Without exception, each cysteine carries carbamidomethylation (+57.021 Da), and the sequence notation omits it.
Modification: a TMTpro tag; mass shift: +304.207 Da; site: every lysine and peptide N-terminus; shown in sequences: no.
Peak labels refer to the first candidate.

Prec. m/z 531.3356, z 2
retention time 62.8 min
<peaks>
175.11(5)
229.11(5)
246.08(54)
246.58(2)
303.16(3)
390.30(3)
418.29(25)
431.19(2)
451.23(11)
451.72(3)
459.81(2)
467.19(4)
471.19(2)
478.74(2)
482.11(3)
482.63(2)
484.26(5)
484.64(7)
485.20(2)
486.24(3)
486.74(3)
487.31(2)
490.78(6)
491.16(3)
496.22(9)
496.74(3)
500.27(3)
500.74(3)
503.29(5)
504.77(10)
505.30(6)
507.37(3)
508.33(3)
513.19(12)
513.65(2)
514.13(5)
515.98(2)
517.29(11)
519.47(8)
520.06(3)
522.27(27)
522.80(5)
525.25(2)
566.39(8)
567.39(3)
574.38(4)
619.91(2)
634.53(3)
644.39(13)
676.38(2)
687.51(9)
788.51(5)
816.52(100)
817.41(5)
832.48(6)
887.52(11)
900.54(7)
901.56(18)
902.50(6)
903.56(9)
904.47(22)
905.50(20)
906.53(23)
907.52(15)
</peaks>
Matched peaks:
175.11 y1
246.08 y2
644.39 y6
418.29 b1
517.29 b2
574.38 b3
687.51 b4
816.52 b5
887.52 b6
229.11 y2-NH3
390.30 a1
788.51 a5
522.27 precursor-H2O++
817.41 b5 M+1
First choice: IVGLEAR (very strong)
Mods: only the fixed ones | Chemical formula: C41[13C]7H85N11[15N]2O13 | Calculated mass: 1060.6565 Da | Bond coverage: 6 of 6 | Source protein: Adenine phosphoribosyltransferase (apt, A0A291Q492) | Position in protein: 60-66 | Organism: Streptomyces formicae | Measured neutral mass: 1060.657 Da | Order not fixed by the main ion series: none

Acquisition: Derived from Streptomyces formicae. Sample conditions: material: whole-cell biomass; medium: SFM agar; time: 5 days growth. The proteins were cleaved with trypsin. Acquired on Orbitrap Eclipse with CID. Low-resolution MS/MS; allow 0.5 m/z on fragment masses.